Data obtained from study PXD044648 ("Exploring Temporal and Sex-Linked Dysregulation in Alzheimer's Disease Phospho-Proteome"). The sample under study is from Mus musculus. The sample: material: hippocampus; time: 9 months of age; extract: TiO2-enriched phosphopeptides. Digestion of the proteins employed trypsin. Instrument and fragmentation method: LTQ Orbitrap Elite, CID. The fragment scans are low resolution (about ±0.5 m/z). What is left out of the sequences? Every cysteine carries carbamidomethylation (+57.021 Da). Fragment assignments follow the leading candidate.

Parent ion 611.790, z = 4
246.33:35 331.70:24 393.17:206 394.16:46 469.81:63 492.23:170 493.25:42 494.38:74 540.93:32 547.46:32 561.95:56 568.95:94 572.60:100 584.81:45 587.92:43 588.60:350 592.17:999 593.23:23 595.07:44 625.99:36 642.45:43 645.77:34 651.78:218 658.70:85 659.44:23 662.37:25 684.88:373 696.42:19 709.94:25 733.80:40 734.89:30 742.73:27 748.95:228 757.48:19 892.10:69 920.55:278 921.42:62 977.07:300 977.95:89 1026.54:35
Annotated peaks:
m/z 393.17: y3 +FAR
m/z 492.23: y4 +V
m/z 662.37: y6 +GL
m/z 331.70: y6(2+)
m/z 892.10: b15(2+)
m/z 920.55: b16(2+) +G
m/z 977.07: b17(2+) +L
m/z 651.78: b17(3+)
m/z 1026.54: b18(2+) +V
m/z 684.88: b18(3+)
m/z 592.17: a5
m/z 394.16: y3 M+1
m/z 493.25: y4 M+1
Peptide call: S(+79.97)LPELDRDKSDSETEGLVFAR - 50%; else SLPELDRDKSDS(+79.97)ETEGLVFAR - 15%; else SLPELDRDKS(+79.97)DSETEGLVFAR - 15%; else SLPELDRDKSDSET(+79.97)EGLVFAR - 10%
The doubt is over which residue is modified.
Protein: Erythrocyte membrane protein band 4.1 like 1 (Epb41l1, E9PV14); Residues: 1316-1336